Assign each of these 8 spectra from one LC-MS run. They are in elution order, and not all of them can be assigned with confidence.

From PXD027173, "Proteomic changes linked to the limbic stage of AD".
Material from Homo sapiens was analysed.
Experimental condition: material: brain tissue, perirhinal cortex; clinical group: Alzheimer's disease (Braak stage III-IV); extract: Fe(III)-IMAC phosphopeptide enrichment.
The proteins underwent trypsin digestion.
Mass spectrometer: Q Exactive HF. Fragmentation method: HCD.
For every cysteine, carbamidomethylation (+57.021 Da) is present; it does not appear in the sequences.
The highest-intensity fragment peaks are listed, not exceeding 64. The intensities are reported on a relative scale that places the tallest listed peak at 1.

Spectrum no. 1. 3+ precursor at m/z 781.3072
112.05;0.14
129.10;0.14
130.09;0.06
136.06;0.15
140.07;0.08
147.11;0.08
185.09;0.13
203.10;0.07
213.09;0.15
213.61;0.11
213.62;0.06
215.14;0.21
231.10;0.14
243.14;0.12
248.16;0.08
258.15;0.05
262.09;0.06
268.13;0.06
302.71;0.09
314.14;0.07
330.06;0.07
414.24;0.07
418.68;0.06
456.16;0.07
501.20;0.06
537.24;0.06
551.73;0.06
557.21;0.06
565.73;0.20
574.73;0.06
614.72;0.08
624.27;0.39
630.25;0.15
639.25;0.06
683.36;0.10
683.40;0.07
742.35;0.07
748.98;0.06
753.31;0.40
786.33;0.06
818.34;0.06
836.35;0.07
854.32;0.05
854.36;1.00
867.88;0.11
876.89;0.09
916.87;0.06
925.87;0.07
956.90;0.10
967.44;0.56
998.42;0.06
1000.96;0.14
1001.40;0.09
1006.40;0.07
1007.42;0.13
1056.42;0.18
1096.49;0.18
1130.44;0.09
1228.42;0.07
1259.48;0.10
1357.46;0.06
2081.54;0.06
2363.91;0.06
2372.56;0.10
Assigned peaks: 129.10 -> y1-H2O | 130.09 -> y1-NH3 | 147.11 -> y1 | 203.10 -> a2 | 213.09 -> b2-H2O | 215.14 -> LT internal | 231.10 -> b2 | 243.14 -> EL internal | 248.16 -> y2 | 258.15 -> KE internal | 262.09 -> TC internal | 314.14 -> b3-H2O | 418.68 -> b7^2 | 537.24 -> y4 | 574.73 -> b10-H3PO4^2 | 614.72 -> b10-H2O^2 | 624.27 -> y5 | 639.25 -> b11-H3PO4^2 | 753.31 -> y6 | 818.34 -> b7-H2O | 836.35 -> b7 | 854.36 -> y7 | 876.89 -> y15-H3PO4^2 | 916.87 -> y15-H2O^2 | 925.87 -> y15^2 | 956.90 -> y16-H3PO4^2 | 967.44 -> y8 | 1007.42 -> y17-H3PO4^2 | 1056.42 -> y17^2 | 1096.49 -> y9 | 1228.42 -> b10-H2O | 1357.46 -> b11-H2O
Assignment: ETTCSKES(ph)NEELTESCETK
Assignment confidence: moderate
Other possibilities: ETTCS(ph)KESNEELTESCETK - very weak
These differ only in where the modification sits.
From protein: Kininogen-1 (KNG1, P01042)

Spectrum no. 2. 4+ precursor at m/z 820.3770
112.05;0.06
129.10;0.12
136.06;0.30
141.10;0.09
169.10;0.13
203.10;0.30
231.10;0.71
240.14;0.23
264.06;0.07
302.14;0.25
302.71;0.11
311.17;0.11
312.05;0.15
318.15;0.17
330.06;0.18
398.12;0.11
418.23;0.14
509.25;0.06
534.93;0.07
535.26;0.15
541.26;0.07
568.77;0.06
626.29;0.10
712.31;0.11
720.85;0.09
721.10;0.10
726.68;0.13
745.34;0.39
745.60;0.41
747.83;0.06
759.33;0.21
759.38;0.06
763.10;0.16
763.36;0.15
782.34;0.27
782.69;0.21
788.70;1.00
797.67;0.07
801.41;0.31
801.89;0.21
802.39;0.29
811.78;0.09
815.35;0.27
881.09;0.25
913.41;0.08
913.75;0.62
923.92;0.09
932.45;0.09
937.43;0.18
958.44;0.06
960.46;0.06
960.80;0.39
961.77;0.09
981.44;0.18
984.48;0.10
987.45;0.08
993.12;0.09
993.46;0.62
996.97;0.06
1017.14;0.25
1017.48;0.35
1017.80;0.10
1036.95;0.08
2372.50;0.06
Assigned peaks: 129.10 -> y1-H2O | 203.10 -> a2 | 231.10 -> b2 | 302.14 -> b3 | 418.23 -> y4 | 509.25 -> y11^2 | 534.93 -> y17^3 | 541.26 -> b6 | 801.89 -> y17^2 | 802.39 -> y17^2+i | 913.41 -> y28^3 | 993.12 -> y31^3 | 1017.48 -> y11
Assignment: TEAPAAPAAQETKS(ph)DGAPASDSKPGSSEAAPSSK
Assignment confidence: weak
Other possibilities: TEAPAAPAAQET(ph)KSDGAPASDSKPGSSEAAPSSK - very weak
These differ only in where the modification sits.

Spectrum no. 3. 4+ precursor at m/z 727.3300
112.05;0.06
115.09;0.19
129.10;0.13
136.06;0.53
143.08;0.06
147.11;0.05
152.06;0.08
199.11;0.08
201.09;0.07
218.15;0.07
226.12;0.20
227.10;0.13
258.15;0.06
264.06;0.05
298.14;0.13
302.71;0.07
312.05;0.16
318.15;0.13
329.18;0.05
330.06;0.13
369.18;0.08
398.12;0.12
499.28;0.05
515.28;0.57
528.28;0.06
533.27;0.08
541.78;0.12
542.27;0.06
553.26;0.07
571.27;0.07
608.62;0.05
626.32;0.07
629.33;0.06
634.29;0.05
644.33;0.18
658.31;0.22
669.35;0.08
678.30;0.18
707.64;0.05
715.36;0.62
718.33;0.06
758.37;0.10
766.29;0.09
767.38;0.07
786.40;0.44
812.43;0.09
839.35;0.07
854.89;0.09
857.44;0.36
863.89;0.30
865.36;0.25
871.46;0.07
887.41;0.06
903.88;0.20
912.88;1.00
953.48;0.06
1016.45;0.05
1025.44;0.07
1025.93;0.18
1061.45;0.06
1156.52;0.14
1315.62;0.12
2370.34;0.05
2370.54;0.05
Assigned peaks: 115.09 -> AA-CO internal | 129.10 -> y1-H2O | 143.08 -> AA internal | 147.11 -> y1 | 199.11 -> EP-CO internal | 201.09 -> AE internal | 218.15 -> y2 | 226.12 -> PQ internal | 227.10 -> EP internal | 258.15 -> y5^2 | 298.14 -> AEP internal | 329.18 -> b3 | 369.18 -> b4-NH3 | 515.28 -> y5 | 528.28 -> b6 | 533.27 -> y11-NH3^2 | 541.78 -> y11^2 | 571.27 -> PKESE internal | 626.32 -> y6-H2O | 629.33 -> b7 | 644.33 -> y6 | 707.64 -> b20^3 | 715.36 -> y7 | 758.37 -> b8 | 786.40 -> y8 | 839.35 -> b16-H2O^2 | 857.44 -> y9 | 863.89 -> b17-H3PO4^2 | 887.41 -> b9 | 903.88 -> b17-H2O^2 | 912.88 -> b17^2 | 1016.45 -> b10 | 1025.44 -> b19^2 | 1156.52 -> b12-H3PO4
Assignment: KAEGAATEEEGT(ph)PKESEPQAAAEPAEAK
Assignment confidence: strong
Other possibilities: KAEGAATEEEGTPKES(ph)EPQAAAEPAEAK - very weak
These differ only in where the modification sits.
PTMs: phosphorylation on T12; Precursor error: +1.5 ppm; Intensity explained: 64%; Cleavages seen: 14 of 27; From protein: Brain acid soluble protein 1 (BASP1, P80723)

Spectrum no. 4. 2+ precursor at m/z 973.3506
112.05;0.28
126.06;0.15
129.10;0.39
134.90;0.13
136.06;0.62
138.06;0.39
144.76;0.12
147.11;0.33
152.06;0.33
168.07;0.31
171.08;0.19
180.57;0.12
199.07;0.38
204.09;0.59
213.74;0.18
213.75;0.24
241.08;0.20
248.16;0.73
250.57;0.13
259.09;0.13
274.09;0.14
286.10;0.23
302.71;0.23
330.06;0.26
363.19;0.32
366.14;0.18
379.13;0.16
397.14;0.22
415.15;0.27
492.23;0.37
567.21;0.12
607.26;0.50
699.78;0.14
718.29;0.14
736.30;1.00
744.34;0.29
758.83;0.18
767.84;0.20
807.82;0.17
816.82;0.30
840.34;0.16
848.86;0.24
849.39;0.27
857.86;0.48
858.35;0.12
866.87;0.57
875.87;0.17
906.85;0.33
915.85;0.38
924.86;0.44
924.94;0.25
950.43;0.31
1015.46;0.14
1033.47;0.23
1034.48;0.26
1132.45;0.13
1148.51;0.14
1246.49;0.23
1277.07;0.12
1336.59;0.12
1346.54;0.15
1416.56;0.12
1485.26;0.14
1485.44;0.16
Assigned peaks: 129.10 -> y1-H2O | 147.11 -> y1 | 199.07 -> b2-H3PO4 | 248.16 -> y2 | 286.10 -> b3-H3PO4 | 363.19 -> y3 | 415.15 -> b4-H3PO4 | 492.23 -> y4 | 607.26 -> y5 | 718.29 -> y6-H2O | 736.30 -> y6 | 849.39 -> y7 | 950.43 -> y8 | 1033.47 -> y9-H3PO4 | 1034.48 -> y9-H3PO4+i | 1346.54 -> y11
Assignment: ES(ph)SESTNT(ph)TIEDEDTK
Assignment confidence: very weak
Other possibilities: ESS(ph)ESTNT(ph)TIEDEDTK - very weak; ESSES(ph)TNT(ph)TIEDEDTK - very weak; ES(ph)SEST(ph)NTTIEDEDTK - very weak
These differ only in where the modification sits.

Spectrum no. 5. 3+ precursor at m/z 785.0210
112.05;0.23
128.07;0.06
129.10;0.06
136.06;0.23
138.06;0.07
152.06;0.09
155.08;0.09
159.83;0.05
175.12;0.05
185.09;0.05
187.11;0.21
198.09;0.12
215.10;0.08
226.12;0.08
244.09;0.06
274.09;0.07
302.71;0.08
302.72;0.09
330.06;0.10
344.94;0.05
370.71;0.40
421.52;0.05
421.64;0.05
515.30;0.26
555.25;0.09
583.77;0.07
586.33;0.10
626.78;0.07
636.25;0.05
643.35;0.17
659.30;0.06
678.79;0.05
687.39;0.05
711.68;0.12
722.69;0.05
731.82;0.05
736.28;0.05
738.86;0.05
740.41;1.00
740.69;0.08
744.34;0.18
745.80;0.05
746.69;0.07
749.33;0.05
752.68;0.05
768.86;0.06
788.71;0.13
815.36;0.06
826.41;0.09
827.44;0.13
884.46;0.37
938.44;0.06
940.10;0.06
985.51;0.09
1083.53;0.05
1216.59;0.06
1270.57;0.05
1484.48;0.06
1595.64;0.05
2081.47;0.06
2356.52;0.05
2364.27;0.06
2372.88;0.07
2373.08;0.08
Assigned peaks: 155.08 -> PG internal | 175.12 -> y1 | 185.09 -> SP internal | 226.12 -> PQ internal | 370.71 -> y8^2 | 515.30 -> y5 | 586.33 -> y6 | 636.25 -> b5 | 643.35 -> y7 | 740.41 -> y8 | 827.44 -> y9 | 884.46 -> y10 | 938.44 -> b9-H3PO4 | 985.51 -> y11 | 1216.59 -> y14 | 1270.57 -> b13-H3PO4 | 1595.64 -> b16-H2O
Assignment: SS(ph)PQRDGLDTSGSTGSPGAPTAAR
Assignment confidence: moderate
Other possibilities: S(ph)SPQRDGLDTSGSTGSPGAPTAAR - very weak
These differ only in where the modification sits.
From protein: Sphingosine 1-phosphate receptor 5 (S1PR5, Q9H228)

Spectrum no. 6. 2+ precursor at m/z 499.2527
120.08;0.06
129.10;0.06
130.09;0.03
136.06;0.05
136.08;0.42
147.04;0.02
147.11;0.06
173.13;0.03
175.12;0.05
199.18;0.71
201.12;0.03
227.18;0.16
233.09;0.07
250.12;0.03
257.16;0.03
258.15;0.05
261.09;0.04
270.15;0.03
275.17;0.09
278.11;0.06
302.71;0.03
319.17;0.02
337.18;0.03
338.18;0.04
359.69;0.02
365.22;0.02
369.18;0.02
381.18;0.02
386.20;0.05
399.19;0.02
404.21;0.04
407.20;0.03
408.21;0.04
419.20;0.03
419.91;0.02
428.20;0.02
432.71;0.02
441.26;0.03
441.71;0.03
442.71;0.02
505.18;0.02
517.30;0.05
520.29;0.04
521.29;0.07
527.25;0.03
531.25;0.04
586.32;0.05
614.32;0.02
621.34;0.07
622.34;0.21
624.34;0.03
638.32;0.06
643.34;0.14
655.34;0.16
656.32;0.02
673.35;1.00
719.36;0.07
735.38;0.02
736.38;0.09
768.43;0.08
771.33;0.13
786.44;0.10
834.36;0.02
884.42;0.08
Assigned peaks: 129.10 -> y1-H2O | 130.09 -> y1-NH3 | 147.11 -> y1 | 173.13 -> IS-CO internal | 199.18 -> a2 | 201.12 -> IS internal | 227.18 -> b2 | 257.16 -> y2-H2O | 258.15 -> y2-NH3 | 275.17 -> y2 | 337.18 -> y6-H3PO4^2 | 386.20 -> y3-H2O | 404.21 -> y3 | 442.71 -> y7^2 | 517.30 -> y4 | 586.32 -> y5-H3PO4 | 673.35 -> y6-H3PO4 | 771.33 -> y6 | 786.44 -> y7-H3PO4 | 834.36 -> b7-NH3 | 884.42 -> y7
Assignment: IISS(ph)IEQK
Assignment confidence: strong
Other possibilities: IIS(ph)SIEQK - very weak
These differ only in where the modification sits.
PTMs: phosphorylation on S4; Precursor error: +1.6 ppm; Intensity explained: 54%; Cleavages seen: 6 of 7; From protein: 14-3-3 protein epsilon (YWHAE, P62258)

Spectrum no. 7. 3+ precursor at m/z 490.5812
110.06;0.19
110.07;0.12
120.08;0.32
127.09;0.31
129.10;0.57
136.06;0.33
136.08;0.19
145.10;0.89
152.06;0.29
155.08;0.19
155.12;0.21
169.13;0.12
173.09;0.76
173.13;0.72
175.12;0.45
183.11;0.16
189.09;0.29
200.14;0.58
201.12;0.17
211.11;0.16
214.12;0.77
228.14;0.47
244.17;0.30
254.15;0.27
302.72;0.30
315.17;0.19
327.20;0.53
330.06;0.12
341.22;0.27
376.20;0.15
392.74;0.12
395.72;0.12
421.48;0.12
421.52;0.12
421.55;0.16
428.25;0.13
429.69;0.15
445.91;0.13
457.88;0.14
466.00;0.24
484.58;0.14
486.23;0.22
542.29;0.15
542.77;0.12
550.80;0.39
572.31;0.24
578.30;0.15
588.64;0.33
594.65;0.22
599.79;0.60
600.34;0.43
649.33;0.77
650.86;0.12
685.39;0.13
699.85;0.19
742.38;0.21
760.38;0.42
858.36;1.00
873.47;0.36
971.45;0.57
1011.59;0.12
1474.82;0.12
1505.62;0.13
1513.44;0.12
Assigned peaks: 145.10 -> a2 | 155.08 -> b2-H2O | 173.09 -> b2 | 173.13 -> TV-CO internal | 183.11 -> TV-H2O internal | 189.09 -> y2-H3PO4 | 200.14 -> NL-CO internal | 201.12 -> TV internal | 214.12 -> VN internal | 228.14 -> NL internal | 244.17 -> a3 | 254.15 -> b3-H2O | 315.17 -> TVN internal | 327.20 -> VNL internal | 341.22 -> NLL internal | 428.25 -> TVNL internal | 429.69 -> y7^2 | 484.58 -> precursor-H2O^3 | 486.23 -> y8^2 | 542.77 -> y9^2 | 550.80 -> y10-H3PO4^2 | 599.79 -> y10^2 | 600.34 -> y11-H3PO4^2 | 649.33 -> y11^2 | 650.86 -> y12-H3PO4^2 | 699.85 -> y12^2 | 760.38 -> y7-H3PO4 | 858.36 -> y7 | 873.47 -> y8-H3PO4 | 971.45 -> y8
Assignment: ATVNLLGEEKKS(ph)T
Assignment confidence: moderate
Other possibilities: ATVNLLGEEKKST(ph) - very weak
These differ only in where the modification sits.
From protein: Receptor expression-enhancing protein 5 (REEP5, Q00765)

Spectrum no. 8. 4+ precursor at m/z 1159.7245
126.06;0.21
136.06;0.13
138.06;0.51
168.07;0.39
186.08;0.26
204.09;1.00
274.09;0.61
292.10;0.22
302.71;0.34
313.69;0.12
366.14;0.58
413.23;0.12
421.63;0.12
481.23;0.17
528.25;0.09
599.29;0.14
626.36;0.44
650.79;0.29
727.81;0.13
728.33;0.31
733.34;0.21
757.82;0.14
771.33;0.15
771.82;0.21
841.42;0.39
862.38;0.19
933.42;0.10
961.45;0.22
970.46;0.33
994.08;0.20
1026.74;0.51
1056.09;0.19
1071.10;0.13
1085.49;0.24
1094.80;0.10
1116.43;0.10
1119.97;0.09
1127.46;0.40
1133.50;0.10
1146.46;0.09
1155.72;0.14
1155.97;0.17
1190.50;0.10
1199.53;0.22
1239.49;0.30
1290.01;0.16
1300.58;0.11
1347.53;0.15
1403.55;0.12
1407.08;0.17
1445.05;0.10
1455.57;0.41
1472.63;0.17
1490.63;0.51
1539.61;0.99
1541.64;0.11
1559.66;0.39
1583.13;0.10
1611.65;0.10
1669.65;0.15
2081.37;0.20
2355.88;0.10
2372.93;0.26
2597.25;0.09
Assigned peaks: 313.69 -> y5^2 | 413.23 -> b3 | 481.23 -> y8^2 | 528.25 -> b4 | 599.29 -> b5 | 626.36 -> y5 | 650.79 -> b11^2 | 727.81 -> b13-NH3^2 | 728.33 -> b6 | 771.33 -> b14-NH3^2 | 841.42 -> b7 | 961.45 -> y8 | 970.46 -> b8 | 1026.74 -> y26^3 | 1085.49 -> b9 | 1119.97 -> b21-NH3^2 | 1146.46 -> y30^3 | 1190.50 -> y20-H3PO4^2 | 1199.53 -> b10 | 1239.49 -> y20^2 | 1290.01 -> y21^2 | 1300.58 -> b11 | 1347.53 -> y22^2 | 1403.55 -> y23-NH3^2 | 1455.57 -> y24^2 | 1490.63 -> y26-H3PO4^2 | 1539.61 -> y26^2 | 1541.64 -> b14-NH3 | 1583.13 -> y27^2 | 1611.65 -> y28^2
Assignment: RQQDAEIEDNTNGSPASEDTPEEEEEEEEEEEPAS(ph)PPERK
Assignment confidence: strong
PTMs: phosphorylation on S35; Precursor error: -0.0 ppm; Intensity explained: 46%; Cleavages seen: 18 of 39; From protein: Ephexin-1 (NGEF, Q8N5V2)